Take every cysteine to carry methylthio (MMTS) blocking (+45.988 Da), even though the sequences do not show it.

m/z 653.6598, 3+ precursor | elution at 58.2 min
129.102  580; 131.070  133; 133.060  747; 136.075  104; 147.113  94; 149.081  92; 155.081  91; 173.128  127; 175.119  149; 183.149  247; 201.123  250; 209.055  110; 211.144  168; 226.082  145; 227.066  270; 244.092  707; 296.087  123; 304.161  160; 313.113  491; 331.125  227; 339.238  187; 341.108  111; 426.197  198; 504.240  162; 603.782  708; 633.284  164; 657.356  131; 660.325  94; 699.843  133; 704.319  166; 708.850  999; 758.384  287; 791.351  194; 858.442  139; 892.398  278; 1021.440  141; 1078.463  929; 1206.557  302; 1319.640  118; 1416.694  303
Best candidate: DQSLVPLKGETSAEAEER
ID confidence: almost certain
PTMs: none
Chemical formula: C81H135N23O33
Precursor mass error: -0.9 ppm
Matched intensity: 78%
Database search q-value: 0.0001
From protein: Bms1-type G domain-containing protein (AXG93_3265s1030, A0A176VMA5)
Species: Marchantia polymorpha
Observed mass: 1957.958 Da
Fragment matches: 708.850 [y13++], 1078.463 [y10], 603.782 [y11++], 244.092 [b2], 313.113 [b3-H2O], 1416.694 [y13], 1206.557 [y11], 758.384 [y14++], 892.398 [y8], 227.066 [b2-NH3], 201.123 [int SL], 183.149 [int PL-CO], 331.125 [b3], 426.197 [b4-H2O], 791.351 [y7], 339.238 [int PLK], 211.144 [int PL], 704.319 [y6], 633.284 [y5], 504.240 [y4], 304.161 [y2], 175.119 [y1], 226.082 [b2-H2O], 1021.440 [y9], 858.442 [y16++], 699.843 [y13-H2O++], 173.128 [int SL-CO], 1319.640 [y12], 660.325 [y12++]

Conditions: Sample: Marchantia polymorpha. The protease here was trypsin. These are HCD spectra acquired on Orbitrap Exploris 480.